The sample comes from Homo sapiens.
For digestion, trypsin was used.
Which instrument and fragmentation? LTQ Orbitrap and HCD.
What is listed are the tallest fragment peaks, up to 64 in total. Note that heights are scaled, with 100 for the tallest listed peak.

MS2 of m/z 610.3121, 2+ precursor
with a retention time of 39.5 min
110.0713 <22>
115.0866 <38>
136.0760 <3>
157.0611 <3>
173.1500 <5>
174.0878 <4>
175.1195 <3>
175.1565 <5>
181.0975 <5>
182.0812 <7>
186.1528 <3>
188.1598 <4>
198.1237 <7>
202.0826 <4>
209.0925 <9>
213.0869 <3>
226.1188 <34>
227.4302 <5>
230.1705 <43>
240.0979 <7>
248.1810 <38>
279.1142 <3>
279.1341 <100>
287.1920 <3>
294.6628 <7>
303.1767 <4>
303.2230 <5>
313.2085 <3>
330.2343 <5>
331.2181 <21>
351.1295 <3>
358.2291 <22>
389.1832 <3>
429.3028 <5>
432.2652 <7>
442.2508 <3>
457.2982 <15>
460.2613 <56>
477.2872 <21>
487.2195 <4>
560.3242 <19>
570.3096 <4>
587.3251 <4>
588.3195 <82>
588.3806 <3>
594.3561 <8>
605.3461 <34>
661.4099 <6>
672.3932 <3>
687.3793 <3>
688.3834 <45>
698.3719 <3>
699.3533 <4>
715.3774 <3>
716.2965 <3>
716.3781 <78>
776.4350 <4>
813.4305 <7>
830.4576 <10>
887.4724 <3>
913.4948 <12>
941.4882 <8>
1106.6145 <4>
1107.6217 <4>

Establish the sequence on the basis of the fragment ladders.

Precursor m/z 610.3121, charge 2+, neutral mass 1218.610 Da.

For the b series, read from the N-terminus and start from a proton (1.007):
b1 331.2181: +330.2108 = T with the terminal +229.16
b2 460.2613: +129.0432 = E
b3 588.3195: +128.0582 = Q
b4 716.3781: +128.0586 = Q
b5 813.4305: +97.0524 = P
b6 941.4882: +128.0577 = Q
Final b -> MH+ less water: 260.12 = a gap (could be L/I + M(+15.99), or P + Y, in either order)

From these steps alone: [TMT6plex]-TEQQPQ<260.12>.

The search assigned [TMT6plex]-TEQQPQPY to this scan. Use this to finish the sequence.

The gap of 260.12 is PY, calculated 260.116.
Its calculated mass is 1218.608 Da, and the precursor gives 1218.610.

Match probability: 0.99
Ion assignments: 279.1341 is y2 | 588.3195 is b3 | 716.3781 is b4 | 460.2613 is b2 | 688.3834 is a4 | 230.1705 is cleaved tag | 226.1188 is int(QP) | 331.2181 is b1 | 560.3242 is a3 | 913.4948 is a6 | 941.4882 is b6 | 432.2652 is a2 | 198.1237 is int(QP-CO) | 813.4305 is b5 | 182.0812 is y1 | 303.2230 is a1 | 699.3533 is b4-NH3 | 487.2195 is y4-NH3 | 570.3096 is b3-H2O | 389.1832 is y3-H2O | 442.2508 is b2-H2O | 136.0760 is immonium Y | 698.3719 is b4-H2O